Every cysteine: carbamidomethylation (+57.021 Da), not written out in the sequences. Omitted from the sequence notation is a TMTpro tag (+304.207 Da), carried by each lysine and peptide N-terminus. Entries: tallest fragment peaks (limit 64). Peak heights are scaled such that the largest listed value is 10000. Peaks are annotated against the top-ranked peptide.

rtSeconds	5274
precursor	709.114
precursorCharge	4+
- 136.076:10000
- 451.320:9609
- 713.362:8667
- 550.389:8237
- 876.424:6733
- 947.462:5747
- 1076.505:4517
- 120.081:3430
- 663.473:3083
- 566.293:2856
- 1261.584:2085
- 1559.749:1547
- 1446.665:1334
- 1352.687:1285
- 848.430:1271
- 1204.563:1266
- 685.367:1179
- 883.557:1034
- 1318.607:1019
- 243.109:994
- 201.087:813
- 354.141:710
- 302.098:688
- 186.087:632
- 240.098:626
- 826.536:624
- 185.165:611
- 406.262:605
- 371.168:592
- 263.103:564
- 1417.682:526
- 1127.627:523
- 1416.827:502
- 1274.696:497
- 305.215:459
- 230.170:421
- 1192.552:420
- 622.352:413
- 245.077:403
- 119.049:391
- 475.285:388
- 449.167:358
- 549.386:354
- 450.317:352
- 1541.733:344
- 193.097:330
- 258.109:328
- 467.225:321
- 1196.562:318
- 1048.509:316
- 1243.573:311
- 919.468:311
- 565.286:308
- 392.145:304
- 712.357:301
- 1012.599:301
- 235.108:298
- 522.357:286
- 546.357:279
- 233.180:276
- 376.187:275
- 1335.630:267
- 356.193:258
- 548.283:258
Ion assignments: y1+ +K at 451.32, y2+ +V at 550.39, y3+ +L at 663.47, y4+ +Y at 826.54, y5+ +G at 883.56, y6+ +E at 1012.60, y7+ +D at 1127.63, y8+ +F at 1274.70, b1+ +T at 406.26, b2+ +C at 566.29, b3+ +F at 713.36, b4+ +Y at 876.42, b5+ +A at 947.46, b6+ +E at 1076.51, b7+ +Q at 1204.56, b8+ +G at 1261.58, b9+ +G at 1318.61, b10+ +Q at 1446.67, b11+ +I at 1559.75, b2-H2O+ at 548.28, b8-H2O+ at 1243.57, b11-H2O+ at 1541.73, a3+ at 685.37, a4+ at 848.43, a5+ at 919.47, a6+ at 1048.51, int. QG at 186.09, int. AE at 201.09, int. YA at 235.11, int. EQ-H2O at 240.10, int. QGG at 243.11, int. DE at 245.08, int. EQ at 258.11, int. FD at 263.10, int. DEG at 302.10, int. GGQI at 356.19, int. QGGQ at 371.17, int. IFD at 376.19, int. FDE at 392.15, int. FDEG at 449.17, F immonium at 120.08, Y immonium at 136.08, whole tag at 305.22
Proposed peptide: TCFYAEQGGQIFDEGYLVK
Est. probability: 0.99
Other contenders: none in contention
Molecular formula: C117[13C]14H195N25[15N]4O38S
Calculated monoisotopic mass: 2832.4290 Da
Share of listed intensity explained: 90%
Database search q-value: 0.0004
Protein match: Alanine--tRNA ligase, cytoplasmic (Aars1, P50475)
Organism: Rattus norvegicus
Neutral mass: 2832.427 Da

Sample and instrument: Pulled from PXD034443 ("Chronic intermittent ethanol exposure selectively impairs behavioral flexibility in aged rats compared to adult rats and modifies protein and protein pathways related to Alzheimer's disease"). Species: Rattus norvegicus. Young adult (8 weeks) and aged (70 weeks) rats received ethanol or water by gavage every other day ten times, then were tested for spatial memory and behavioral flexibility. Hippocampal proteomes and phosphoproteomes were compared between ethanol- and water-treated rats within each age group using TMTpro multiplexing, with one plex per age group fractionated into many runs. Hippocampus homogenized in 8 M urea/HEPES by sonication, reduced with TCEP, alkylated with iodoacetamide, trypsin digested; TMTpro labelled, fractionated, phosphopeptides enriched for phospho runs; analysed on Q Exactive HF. The sample: material: hippocampus; time: aged (70 weeks old at start); tmt mix: ethanol gavage and water gavage rats; fraction: 1. Proteolysis was carried out with trypsin. Instrument of acquisition: Q Exactive HF.